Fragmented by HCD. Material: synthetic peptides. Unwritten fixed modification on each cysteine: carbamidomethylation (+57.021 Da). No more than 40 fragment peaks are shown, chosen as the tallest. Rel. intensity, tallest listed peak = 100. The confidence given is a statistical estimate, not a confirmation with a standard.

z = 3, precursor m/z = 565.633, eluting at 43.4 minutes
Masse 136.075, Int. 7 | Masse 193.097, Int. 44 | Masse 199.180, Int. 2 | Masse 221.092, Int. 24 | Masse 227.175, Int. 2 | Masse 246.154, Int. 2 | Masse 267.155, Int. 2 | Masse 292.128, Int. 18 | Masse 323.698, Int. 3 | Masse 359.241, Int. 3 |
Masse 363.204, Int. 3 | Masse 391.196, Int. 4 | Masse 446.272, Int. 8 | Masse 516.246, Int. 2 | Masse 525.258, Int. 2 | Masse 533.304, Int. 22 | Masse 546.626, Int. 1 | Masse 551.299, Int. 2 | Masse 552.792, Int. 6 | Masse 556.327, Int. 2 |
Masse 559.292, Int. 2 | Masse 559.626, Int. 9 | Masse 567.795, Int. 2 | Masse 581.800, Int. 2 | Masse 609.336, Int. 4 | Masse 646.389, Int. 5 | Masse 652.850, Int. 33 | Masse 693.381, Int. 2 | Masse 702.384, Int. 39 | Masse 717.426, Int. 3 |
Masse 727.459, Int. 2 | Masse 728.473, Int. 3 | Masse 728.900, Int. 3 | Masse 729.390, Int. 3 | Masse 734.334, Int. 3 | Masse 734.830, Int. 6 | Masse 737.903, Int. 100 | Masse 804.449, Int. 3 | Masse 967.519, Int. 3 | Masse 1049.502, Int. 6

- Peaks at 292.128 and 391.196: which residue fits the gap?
  Difference 99.068, in line with valine (V) (residue mass 99.068).

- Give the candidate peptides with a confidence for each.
  GYAVSLHYSALSSLAR (0.99)

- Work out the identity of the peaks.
  y2 at 246.15 | y3 at 359.24 | y4 at 446.27 | y5 at 533.30 | y5 2+ at 267.16 | y6 at 646.39 | y6 2+ at 323.70 | y7 at 717.43 | y8 at 804.45 | y9 at 967.52 | y10 2+ at 552.79 | y11 2+ at 609.34 | y12 2+ at 652.85 | y13 2+ at 702.38 | y14 2+ at 737.90 | y15 3+ at 546.63 | b2 at 221.09 | b3 at 292.13 | b4 at 391.20 | b10 at 1049.50 | b10 2+ at 525.26 | b11 2+ at 581.80 | y13-H2O 2+ at 693.38 | y14-H2O 2+ at 728.90 | y14-NH3 2+ at 729.39 | b10-H2O 2+ at 516.25 | a2 at 193.10 | a4 at 363.20 | prec-H2O 3+ at 559.63 | immonium Y at 136.08